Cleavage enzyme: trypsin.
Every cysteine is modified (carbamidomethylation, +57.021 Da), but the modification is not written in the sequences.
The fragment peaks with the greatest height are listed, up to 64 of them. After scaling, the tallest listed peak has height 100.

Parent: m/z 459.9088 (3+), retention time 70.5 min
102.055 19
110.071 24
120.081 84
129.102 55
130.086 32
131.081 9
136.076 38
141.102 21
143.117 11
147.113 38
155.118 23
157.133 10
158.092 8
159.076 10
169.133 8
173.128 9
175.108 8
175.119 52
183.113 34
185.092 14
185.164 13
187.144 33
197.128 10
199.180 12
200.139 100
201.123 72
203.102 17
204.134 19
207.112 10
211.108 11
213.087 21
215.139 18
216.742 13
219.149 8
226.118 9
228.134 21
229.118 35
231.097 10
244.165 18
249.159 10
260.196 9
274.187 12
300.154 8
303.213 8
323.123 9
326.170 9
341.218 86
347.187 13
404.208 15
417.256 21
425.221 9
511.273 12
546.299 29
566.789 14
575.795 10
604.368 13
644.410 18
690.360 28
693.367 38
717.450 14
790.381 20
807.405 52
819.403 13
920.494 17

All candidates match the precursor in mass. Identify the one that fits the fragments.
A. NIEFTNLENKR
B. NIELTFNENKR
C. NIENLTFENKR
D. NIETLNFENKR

D fits best. Count of matched b and y ions: 7 for A, 9 for B, 9 for C and 12 for D.

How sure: firm
Identified fragments: y(1)+ (175.119), y(2)+ (303.213), y(3)+ (417.256), y(4)+ (546.299), y(5)+ (693.367), y(5)++ (347.187), y(6)+ (807.405), y(6)++ (404.208), y(7)+ (920.494), y(8)++ (511.273), y(9)++ (575.795), b(2)+ (228.134), y(1)-NH3+ (158.092), y(6)-NH3+ (790.381), y(9)-H2O++ (566.789), b(2)-NH3+ (211.108), a(2)+ (200.139), imm(E) (102.055), imm(F) (120.081)